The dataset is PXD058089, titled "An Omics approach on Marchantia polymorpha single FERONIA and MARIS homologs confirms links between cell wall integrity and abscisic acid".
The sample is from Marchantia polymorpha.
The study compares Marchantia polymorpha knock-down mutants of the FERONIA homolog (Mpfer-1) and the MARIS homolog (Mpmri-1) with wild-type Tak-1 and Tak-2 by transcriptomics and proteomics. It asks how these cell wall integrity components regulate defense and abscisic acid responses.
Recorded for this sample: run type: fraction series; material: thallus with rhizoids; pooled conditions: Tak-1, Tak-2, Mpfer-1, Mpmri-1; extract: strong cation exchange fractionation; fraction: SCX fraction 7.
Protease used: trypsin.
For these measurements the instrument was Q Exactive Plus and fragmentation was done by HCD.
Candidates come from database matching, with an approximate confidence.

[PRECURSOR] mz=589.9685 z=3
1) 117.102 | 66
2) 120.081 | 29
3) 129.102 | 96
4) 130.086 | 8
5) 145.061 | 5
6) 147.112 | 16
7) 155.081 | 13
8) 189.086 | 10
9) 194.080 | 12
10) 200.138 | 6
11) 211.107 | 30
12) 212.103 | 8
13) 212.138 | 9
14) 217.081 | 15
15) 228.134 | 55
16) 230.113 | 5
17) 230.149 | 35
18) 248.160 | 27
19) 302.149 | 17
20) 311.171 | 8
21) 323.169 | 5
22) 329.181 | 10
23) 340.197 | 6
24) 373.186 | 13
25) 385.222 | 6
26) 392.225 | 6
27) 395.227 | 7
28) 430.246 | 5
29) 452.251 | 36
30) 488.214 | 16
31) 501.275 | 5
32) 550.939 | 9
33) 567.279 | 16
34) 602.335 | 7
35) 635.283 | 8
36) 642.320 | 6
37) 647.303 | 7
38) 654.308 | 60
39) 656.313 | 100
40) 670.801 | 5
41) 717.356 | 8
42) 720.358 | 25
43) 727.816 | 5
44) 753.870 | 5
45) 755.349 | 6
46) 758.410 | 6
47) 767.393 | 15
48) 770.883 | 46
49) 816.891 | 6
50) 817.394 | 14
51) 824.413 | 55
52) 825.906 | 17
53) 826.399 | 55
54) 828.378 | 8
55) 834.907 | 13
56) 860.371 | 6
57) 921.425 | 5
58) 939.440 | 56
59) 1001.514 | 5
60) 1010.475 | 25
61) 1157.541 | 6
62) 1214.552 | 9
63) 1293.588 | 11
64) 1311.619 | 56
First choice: VQTKPGFAN(+0.98)GLSDGFTK, probability 99%
Precursor error: -0.1 ppm
Share of listed intensity explained: 79%
Bond coverage: 15 of 16
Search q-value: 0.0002
Source protein: Uncharacterized protein (AXG93_4831s1300, A0A176W8F7)
Position in protein: 219-235
Protein's organism: Marchantia polymorpha
Stretches of unproven order: P5-G6
Labelled peaks:
m/z 120.081: immonium F
m/z 129.102: y1-H2O
m/z 130.086: y1-NH3
m/z 147.112: y1
m/z 155.081: int(PG)
m/z 200.138: a2
m/z 211.107: b2-NH3
m/z 212.103: int(QT-H2O)
m/z 228.134: b2
m/z 230.113: int(QT)
m/z 230.149: y2-H2O
m/z 248.160: y2
m/z 302.149: int(PGF)
m/z 311.171: b3-H2O
m/z 329.181: b3
m/z 373.186: int(PGFA)
m/z 395.227: y3
m/z 430.246: int(KPGF)
m/z 452.251: y4
m/z 488.214: int(PGFAN(+0.98))
m/z 567.279: y5
m/z 647.303: y13-H2O++
m/z 654.308: y6
m/z 656.313: y13++
m/z 720.358: y14++
m/z 758.410: b7
m/z 767.393: y7
m/z 770.883: y15++
m/z 824.413: y8
m/z 825.906: y16-H2O++
m/z 826.399: y16-NH3++
m/z 834.907: y16++
m/z 921.425: y9-H2O
m/z 939.440: y9
m/z 1010.475: y10
m/z 1157.541: y11
m/z 1311.619: y13